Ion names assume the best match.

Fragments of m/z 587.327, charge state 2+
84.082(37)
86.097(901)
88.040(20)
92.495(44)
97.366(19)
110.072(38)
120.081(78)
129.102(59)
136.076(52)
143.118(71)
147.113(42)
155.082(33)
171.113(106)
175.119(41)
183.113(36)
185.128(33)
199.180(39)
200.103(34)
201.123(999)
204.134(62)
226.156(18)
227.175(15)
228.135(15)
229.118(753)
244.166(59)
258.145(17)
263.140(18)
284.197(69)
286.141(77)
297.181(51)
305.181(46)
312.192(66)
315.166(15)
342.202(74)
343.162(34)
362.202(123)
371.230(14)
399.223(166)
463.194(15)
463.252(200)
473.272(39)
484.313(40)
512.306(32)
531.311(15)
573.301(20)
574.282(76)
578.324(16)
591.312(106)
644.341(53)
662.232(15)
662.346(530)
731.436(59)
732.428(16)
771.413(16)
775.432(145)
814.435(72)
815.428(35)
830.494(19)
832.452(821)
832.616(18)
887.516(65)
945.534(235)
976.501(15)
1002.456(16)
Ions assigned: y1 at 147.113, y2 at 204.134, y3 at 305.181, y4 at 362.202, y5 at 463.252, y6 at 591.312, y7 at 662.346, y8 at 775.432, y9 at 832.452, y10 at 945.534, y10++ at 473.272, b2 at 229.118, b3 at 342.202, b4 at 399.223, b5 at 512.306, y1-H2O at 129.102, y6-H2O at 573.301, y6-NH3 at 574.282, y7-H2O at 644.341, y9-H2O at 814.435, y9-NH3 at 815.428, a1 at 88.040, a2 at 201.123, a4 at 371.230, a5 at 484.313, p-H2O++ at 578.324, int. LG-CO at 143.118, int. LG at 171.113, int. LA at 185.128, int. LL-CO at 199.180, int. AQ at 200.103, int. LL at 227.175, int. LLG at 284.197, imm(K-NH3) at 84.082, imm(L/I) at 86.097
Candidate: DLLGLAQTGTGK
Reliability: fair
Alternatives: DILGLAQTGTGK (speculative)
The I/L forms fit the peaks equally well.
Precursor neutral mass: 1172.639 Da

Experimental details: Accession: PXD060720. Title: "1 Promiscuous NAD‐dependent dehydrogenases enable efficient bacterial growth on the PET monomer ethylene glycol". Sampled organism(s): Paracoccus denitrificans SD1. The digest was prepared with trypsin. Mass spectrometer Orbitrap Exploris 480, fragmentation HCD.